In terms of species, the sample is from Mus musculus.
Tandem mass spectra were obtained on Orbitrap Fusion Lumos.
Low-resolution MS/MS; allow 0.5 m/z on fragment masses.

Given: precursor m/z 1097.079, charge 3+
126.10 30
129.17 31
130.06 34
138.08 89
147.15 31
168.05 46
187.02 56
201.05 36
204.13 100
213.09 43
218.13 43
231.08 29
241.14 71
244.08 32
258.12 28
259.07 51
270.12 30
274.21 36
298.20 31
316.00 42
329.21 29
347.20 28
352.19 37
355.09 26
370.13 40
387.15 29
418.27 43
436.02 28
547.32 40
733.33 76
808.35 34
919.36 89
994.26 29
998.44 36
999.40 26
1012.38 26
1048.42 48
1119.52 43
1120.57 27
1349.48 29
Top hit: no confident match
Neutral mass: 3288.215 Da